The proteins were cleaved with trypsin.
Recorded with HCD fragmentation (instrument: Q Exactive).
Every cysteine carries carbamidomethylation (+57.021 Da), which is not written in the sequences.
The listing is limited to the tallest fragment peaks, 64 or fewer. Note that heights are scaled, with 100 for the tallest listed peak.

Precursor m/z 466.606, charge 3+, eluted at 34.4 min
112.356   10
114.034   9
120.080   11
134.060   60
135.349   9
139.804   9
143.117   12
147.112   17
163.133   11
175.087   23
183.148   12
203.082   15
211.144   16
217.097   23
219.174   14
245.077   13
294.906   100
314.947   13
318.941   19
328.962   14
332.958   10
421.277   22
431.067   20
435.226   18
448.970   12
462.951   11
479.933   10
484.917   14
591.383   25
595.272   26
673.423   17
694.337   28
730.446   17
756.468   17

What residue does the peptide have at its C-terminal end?
Residue: lysine (K).

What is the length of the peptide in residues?
Residues: 13.

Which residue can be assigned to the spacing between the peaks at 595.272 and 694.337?
Difference 99.065, in line with valine (V) (residue mass 99.068).

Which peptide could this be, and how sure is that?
{"IPPIIGLVDEGFK": "99%"}

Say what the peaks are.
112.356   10 ?
114.034   9 ?
120.080   11 immonium F
134.060   60 ?
135.349   9 ?
139.804   9 ?
143.117   12 ?
147.112   17 y1
163.133   11 ?
175.087   23 ?
183.148   12 a2
203.082   15 ?
211.144   16 b2
217.097   23 ?
219.174   14 ?
245.077   13 ?
294.906   100 ?
314.947   13 ?
318.941   19 ?
328.962   14 ?
332.958   10 ?
421.277   22 b4
431.067   20 ?
435.226   18 ?
448.970   12 ?
462.951   11 ?
479.933   10 ?
484.917   14 ?
591.383   25 b6
595.272   26 y5
673.423   17 ?
694.337   28 y6
730.446   17 ?
756.468   17 ?

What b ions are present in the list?
b2, b4 and b6.

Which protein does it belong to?
Alkaline-phosphatase-like family protein (At4g29680, Q9SU83, Arabidopsis thaliana), residues 405 to 417 (shared; other genes: 2).

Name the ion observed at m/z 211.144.
m/z 211.144 = b2; the first 2 residues (IP), charge 1+.